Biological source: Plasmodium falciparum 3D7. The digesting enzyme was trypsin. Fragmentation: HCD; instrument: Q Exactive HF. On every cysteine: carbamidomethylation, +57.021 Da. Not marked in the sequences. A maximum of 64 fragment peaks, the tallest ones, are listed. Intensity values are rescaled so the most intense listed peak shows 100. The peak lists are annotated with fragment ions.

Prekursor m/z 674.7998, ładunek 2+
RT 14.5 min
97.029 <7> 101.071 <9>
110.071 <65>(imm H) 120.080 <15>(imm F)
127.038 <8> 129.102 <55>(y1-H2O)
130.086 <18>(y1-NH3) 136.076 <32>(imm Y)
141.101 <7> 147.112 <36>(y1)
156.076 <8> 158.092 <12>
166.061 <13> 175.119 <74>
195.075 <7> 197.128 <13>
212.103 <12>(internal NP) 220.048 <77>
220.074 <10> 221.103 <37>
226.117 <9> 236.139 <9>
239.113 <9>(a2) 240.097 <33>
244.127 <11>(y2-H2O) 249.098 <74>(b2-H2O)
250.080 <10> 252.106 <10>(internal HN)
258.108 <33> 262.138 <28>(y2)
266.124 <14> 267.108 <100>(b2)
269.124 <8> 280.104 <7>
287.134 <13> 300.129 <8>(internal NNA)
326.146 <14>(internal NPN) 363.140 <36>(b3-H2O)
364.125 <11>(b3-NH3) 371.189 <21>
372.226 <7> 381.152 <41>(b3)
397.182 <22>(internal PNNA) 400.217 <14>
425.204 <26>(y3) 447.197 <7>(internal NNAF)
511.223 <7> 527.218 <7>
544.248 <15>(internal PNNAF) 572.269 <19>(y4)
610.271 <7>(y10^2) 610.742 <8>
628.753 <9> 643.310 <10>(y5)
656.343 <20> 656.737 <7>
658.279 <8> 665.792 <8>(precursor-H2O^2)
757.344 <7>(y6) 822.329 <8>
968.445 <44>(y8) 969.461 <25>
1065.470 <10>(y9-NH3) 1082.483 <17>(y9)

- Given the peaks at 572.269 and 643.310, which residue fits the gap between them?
  For a gap of 71.041, the match is alanine (A), with residue mass 71.037.

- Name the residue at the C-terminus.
  Residue: lysine (K).

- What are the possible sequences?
    EHNPNNAFYDK (very strong)

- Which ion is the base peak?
  The annotation at m/z 267.108 is b2, which stands for the first 2 residues (EH), charge 1+.

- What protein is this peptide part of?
  Acyl-CoA synthetase (PF3D7_1238800, Q8I535), residues 275 to 285.

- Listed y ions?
  y1, y2, y3, y4, y5, y6, y8, y9 and y10.